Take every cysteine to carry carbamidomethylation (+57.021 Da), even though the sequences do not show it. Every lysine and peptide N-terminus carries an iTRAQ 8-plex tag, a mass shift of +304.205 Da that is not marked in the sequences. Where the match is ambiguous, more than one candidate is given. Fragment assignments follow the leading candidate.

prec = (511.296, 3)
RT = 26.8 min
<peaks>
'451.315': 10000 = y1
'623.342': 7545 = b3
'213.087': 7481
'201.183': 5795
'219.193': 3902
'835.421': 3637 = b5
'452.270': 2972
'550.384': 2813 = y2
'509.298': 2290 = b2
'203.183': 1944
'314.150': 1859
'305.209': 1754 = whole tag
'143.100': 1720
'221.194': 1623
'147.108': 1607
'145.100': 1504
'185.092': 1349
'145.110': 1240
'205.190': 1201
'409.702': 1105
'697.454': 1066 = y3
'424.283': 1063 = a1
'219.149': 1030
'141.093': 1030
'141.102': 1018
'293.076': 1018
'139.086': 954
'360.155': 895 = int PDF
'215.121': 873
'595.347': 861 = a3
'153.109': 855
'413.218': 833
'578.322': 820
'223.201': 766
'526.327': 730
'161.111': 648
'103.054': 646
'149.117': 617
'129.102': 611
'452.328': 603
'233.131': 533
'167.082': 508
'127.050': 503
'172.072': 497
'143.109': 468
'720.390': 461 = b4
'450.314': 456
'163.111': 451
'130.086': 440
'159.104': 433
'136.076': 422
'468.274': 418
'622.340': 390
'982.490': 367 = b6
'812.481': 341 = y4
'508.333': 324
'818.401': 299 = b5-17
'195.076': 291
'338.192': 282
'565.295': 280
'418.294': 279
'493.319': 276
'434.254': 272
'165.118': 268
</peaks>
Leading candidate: FGNPDFVK
ID confidence: very strong
Formula: C58[13C]14H110N16[15N]2O18; Calculated mass: 1530.8656 Da; Protein match: Acetolactate synthase (ilvB, B0JPB2); Residues: 484-491; Protein's organism: Microcystis aeruginosa; Observed mass: 1530.866 Da; Residues the ladder does not order: F1-G2

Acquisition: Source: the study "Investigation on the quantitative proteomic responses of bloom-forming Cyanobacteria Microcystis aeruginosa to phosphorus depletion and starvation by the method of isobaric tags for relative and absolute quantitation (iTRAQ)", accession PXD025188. Organism of origin: Microcystis aeruginosa. The sample: strain: FACHB-905; material: cells; medium: BG-11 with varied phosphorus; time: 7 days; mixed conditions: phosphorus 5.4 mg/L (2 replicates), 0.054 mg/L (3 replicates), 0 mg/L (3 replicates); fraction: SCX fraction 7. The sample was digested using trypsin. MS2 spectra: HCD, acquired on Q Exactive HF.